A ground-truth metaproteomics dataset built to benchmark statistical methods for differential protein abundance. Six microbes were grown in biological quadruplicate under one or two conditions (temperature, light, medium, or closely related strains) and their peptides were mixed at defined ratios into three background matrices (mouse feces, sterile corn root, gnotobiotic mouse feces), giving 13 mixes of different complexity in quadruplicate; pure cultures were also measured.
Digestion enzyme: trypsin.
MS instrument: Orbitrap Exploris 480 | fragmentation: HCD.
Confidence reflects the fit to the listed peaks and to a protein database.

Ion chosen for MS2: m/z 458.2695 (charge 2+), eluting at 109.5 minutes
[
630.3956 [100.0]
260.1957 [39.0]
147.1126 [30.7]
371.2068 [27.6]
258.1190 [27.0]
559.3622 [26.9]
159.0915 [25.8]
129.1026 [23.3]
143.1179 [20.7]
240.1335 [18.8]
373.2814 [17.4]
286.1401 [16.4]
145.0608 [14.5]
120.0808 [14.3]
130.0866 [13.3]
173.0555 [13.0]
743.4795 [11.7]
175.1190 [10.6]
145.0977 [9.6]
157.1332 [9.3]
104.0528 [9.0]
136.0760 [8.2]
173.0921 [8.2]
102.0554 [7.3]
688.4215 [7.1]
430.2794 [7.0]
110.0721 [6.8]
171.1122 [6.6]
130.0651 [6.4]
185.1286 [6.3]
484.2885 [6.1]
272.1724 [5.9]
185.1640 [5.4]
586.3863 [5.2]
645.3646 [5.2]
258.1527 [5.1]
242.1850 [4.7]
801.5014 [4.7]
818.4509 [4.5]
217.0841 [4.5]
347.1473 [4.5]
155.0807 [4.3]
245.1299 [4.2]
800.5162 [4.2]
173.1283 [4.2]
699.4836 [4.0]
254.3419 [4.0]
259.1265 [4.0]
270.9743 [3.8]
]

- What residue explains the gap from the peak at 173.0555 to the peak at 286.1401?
  Here the gap is 113.0846, a match for leucine or isoleucine (L/I) with its residue mass of 113.0841.

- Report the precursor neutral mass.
  914.524 Da; that is (m/z − 1.00728) times 2.

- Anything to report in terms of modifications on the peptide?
  No, none.

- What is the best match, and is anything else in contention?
  DGIAWILK
ID confidence: high

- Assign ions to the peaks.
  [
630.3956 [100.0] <y5>
260.1957 [39.0] <y2>
147.1126 [30.7] <y1>
371.2068 [27.6] <int(IAW)>
258.1190 [27.0] <n/a>
559.3622 [26.9] <y4>
159.0915 [25.8] <imm W>
129.1026 [23.3] <y1-H2O>
143.1179 [20.7] <int(GI-CO)>
240.1335 [18.8] <n/a>
373.2814 [17.4] <y3>
286.1401 [16.4] <b3>
145.0608 [14.5] <a2>
120.0808 [14.3] <n/a>
130.0866 [13.3] <y1-NH3>
173.0555 [13.0] <b2>
743.4795 [11.7] <y6>
175.1190 [10.6] <n/a>
145.0977 [9.6] <n/a>
157.1332 [9.3] <int(IA-CO)>
104.0528 [9.0] <n/a>
136.0760 [8.2] <n/a>
173.0921 [8.2] <n/a>
102.0554 [7.3] <n/a>
688.4215 [7.1] <n/a>
430.2794 [7.0] <n/a>
110.0721 [6.8] <n/a>
171.1122 [6.6] <int(GI)>
130.0651 [6.4] <n/a>
185.1286 [6.3] <int(IA)>
484.2885 [6.1] <int(IAWI)>
272.1724 [5.9] <n/a>
185.1640 [5.4] <n/a>
586.3863 [5.2] <n/a>
645.3646 [5.2] <n/a>
258.1527 [5.1] <n/a>
242.1850 [4.7] <y2-H2O>
801.5014 [4.7] <n/a>
818.4509 [4.5] <n/a>
217.0841 [4.5] <n/a>
347.1473 [4.5] <n/a>
155.0807 [4.3] <n/a>
245.1299 [4.2] <n/a>
800.5162 [4.2] <n/a>
173.1283 [4.2] <n/a>
699.4836 [4.0] <n/a>
254.3419 [4.0] <n/a>
259.1265 [4.0] <n/a>
270.9743 [3.8] <n/a>
]

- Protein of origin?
  Glycosyl hydrolase family 32 N-terminal domain-containing protein (RL0798, Q1ML62, Rhizobium johnstonii), residues 246 to 253 (other genes whose proteins hold it: 1).